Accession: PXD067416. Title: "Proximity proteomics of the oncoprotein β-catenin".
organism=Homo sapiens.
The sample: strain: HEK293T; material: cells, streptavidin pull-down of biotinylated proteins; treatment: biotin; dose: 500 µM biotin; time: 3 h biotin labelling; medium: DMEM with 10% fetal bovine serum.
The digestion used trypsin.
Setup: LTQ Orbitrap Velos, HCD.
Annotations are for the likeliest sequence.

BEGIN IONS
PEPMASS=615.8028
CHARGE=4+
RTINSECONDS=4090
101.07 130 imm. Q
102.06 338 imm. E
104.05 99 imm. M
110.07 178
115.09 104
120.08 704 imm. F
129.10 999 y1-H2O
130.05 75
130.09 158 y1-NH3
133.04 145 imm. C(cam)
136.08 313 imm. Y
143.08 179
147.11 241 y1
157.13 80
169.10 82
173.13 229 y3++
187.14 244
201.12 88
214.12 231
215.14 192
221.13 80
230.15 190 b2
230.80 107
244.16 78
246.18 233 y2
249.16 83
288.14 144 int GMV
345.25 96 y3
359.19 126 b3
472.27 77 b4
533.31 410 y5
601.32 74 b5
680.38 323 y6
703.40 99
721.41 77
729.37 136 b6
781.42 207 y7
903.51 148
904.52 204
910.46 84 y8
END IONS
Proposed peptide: TKEIEQVYRQDC(cam)ETFGMVVK (0.99)
Modifications: carbamidomethylation on C12
Molecular formula: C106H170N28O35S2
Theoretical neutral mass: 2459.1825 Da
Mass error: -0.2 ppm
Backbone bonds with an ion: 12 of 19
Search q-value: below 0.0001
Source protein: Periphilin-1 (PPHLN1, Q8NEY8)
Protein's organism: Homo sapiens
Precursor neutral mass: 2459.182 Da